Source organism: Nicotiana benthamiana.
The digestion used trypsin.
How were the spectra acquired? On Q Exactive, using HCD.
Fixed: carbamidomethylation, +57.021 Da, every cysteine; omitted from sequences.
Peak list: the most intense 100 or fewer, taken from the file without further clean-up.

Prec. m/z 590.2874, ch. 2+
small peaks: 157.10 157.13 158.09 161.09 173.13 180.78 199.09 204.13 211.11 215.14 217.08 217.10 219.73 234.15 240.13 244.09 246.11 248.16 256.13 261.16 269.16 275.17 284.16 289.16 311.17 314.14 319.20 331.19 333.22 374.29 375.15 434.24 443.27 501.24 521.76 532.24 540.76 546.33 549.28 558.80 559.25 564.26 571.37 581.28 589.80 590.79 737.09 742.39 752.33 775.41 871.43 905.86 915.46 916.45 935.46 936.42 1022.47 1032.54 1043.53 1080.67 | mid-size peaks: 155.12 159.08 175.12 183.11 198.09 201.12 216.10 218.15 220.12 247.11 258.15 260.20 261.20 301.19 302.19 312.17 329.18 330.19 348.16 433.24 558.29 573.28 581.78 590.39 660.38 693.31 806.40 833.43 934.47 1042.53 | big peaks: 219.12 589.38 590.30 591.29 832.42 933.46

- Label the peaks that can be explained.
  218.15 y2 | 319.20 y3 | 433.24 y4 | 546.33 y5 | 660.38 y6 | 775.41 y7 | 832.42 y8 | 933.46 y9 | 1032.54 y10 | 247.11 b2 | 348.16 b3 | 201.12 y2-NH3 | 301.19 y3-H2O | 915.46 y9-H2O | 916.45 y9-NH3 | 183.11 b2-CH4SO | 284.16 b3-CH4SO | 219.12 a2 | 558.29 p-CH4SO++ | 581.28 p-H2O++ | 581.78 p-NH3++ | 198.09 int NT-H2O | 216.10 int NT | 240.13 int VTG-H2O | 258.15 int VTG | 311.17 int INT-H2O | 329.18 int INT | 217.10 int NT isotope | 220.12 a2 isotope | 434.24 y4 isotope | 934.47 y9 isotope

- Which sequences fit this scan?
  {"M[+15.9949]VTGDNINTAK": "99%"}
Another precursor seems to contribute: SASELEM[+15.9949]QGGR (2+), giving 159.08 b2 | 175.12 y1 | 246.11 b3 | 289.16 y3 | 375.15 b4 | 564.26 y5